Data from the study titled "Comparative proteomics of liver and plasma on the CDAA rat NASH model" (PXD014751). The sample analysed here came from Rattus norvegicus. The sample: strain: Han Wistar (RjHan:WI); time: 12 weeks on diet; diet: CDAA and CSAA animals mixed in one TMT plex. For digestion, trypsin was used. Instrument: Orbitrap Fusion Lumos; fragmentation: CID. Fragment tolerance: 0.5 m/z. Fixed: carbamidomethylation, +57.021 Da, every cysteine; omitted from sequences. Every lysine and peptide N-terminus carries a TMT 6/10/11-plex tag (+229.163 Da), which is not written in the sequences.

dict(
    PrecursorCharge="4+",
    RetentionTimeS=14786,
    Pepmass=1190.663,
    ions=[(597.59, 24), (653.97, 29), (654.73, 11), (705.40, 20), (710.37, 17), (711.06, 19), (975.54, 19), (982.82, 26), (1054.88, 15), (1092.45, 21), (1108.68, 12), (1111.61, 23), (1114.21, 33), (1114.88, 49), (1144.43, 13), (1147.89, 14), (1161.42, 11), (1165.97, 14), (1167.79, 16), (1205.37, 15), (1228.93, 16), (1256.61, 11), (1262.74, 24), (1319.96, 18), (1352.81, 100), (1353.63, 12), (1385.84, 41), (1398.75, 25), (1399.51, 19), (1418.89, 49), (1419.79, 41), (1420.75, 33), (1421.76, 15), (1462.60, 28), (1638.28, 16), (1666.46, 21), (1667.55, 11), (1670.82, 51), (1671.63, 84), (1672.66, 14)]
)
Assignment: HEPVGVCGQIIPWNFPLLMQAWKLGPALATGNVVVMK selected as M+1
Est. probability: 0.75
Other candidates: HEPVGVCGQIIPWN[Deamidated]FPLLMQAWKLGPALATGNVVVMK (0.10)
From protein: Aldehyde dehydrogenase, mitochondrial (Aldh2, P11884)
Location: 175-211
Measured neutral mass: 4758.623 Da (M+1 peak)
Peak assignments (best match):
- b9^2, 597.59
- b10^2, 653.97
- y4, 705.40
- b11^2, 710.37
- y7, 975.54
- b15^2, 982.82
- y26^3, 1114.21
- b18^2, 1144.43
- y9, 1147.89
- y22^2, 1398.75
- y26^2, 1670.82